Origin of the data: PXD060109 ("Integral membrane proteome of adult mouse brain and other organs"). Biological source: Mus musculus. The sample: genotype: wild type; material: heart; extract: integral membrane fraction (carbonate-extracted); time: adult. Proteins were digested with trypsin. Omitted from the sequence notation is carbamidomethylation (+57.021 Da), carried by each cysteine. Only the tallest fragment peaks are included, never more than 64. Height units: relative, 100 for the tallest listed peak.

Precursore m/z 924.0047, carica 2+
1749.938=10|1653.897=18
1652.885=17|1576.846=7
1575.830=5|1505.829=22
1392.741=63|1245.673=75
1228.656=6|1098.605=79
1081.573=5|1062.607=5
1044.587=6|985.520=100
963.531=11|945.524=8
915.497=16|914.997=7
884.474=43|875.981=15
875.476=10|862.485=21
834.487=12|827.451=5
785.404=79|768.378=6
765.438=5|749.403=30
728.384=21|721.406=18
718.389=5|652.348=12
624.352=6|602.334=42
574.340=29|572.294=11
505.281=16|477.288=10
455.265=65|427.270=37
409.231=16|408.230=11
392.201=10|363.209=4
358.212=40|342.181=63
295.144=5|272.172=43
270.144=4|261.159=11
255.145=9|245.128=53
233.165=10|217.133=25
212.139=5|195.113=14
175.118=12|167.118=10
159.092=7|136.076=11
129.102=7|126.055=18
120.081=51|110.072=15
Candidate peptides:
- PPFLFFLTVGGVYHPR | high, 99%
Modified residues: none
Monoisotopic mass: 1845.9930 Da
Mass error: +1.0 ppm
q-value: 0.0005
Organism: Mus musculus
Explained peaks:
- 985.520: y9+
- 785.404: y7+
- 1098.605: y10+
- 1245.673: y11+
- 455.265: b4+
- 342.181: b3+
- 1392.741: y12+
- 245.128: internal-PF
- 120.081: F immonium
- 272.172: y2+
- 884.474: y8+
- 602.334: b5+
- 358.212: internal-PFL
- 427.270: a4+
- 749.403: b6+
- 574.340: a5+
- 217.133: internal-PF-CO
- 1505.829: y13+
- 862.485: b7+
- 728.384: y6+
- 1653.897: y14+ isotope
- 721.406: a6+
- 1652.885: y14+
- 505.281: internal-PFLF
- 915.497: prec-NH3++
- 409.231: y3+
- 110.072: H immonium
- 875.981: y15++ isotope
- 195.113: b2+
- 652.348: internal-PFLFF
- 175.118: y1+
- 834.487: a7+
- 408.230: internal-FLF
- 261.159: internal-FL
- 136.076: Y immonium
- 963.531: b8+
- 572.294: y4+
- 167.118: a2+
- 233.165: internal-FL-CO
- 1749.938: y15+
- 392.201: y3-NH3+
- 875.476: y15++
- 255.145: y2-NH3+
- 945.524: b8-H2O+
- 914.997: prec-H2O++
- 1576.846: b14+ isotope
- 1044.587: b9-H2O+
- 1228.656: y11-NH3+
- 768.378: y7-NH3+
- 295.144: internal-FF
- 1081.573: y10-NH3+
- 1062.607: b9+
- 1575.830: b14+
- 765.438: internal-PFLFFL